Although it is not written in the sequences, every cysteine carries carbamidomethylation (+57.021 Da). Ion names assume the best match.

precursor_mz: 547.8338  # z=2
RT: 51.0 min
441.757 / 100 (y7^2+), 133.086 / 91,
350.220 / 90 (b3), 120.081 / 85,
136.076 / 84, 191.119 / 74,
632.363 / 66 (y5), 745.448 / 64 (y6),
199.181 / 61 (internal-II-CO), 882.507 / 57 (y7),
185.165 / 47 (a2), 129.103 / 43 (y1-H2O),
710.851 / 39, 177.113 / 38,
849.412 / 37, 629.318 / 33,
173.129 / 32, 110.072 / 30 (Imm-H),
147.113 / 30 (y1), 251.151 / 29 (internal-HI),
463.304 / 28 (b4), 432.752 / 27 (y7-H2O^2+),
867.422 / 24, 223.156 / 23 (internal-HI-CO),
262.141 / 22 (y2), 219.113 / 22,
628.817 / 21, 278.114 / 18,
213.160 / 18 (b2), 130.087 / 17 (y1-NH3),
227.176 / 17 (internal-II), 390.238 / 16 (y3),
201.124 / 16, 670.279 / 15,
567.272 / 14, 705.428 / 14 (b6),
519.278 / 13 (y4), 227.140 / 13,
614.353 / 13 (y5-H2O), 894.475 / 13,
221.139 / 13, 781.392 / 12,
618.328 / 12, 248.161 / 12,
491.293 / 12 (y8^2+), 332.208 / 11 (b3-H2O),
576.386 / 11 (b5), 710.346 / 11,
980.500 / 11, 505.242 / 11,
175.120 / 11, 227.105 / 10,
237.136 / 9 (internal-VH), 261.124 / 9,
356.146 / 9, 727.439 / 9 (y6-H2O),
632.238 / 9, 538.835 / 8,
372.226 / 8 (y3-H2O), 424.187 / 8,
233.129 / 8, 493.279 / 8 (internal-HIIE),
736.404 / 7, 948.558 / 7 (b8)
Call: IVHIIEKDK, very high, 99%
PTMs: none; Chemical formula: C50H87N13O14; Bonds covered: 8 of 8; Source protein: Proteasome subunit beta type-3 (PSMB3, P49720); Residues: 186-194; Observed mass: 1093.653 Da; Stretches of unproven order: none

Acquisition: The sample analysed here came from Homo sapiens. The spectra were recorded with HCD fragmentation.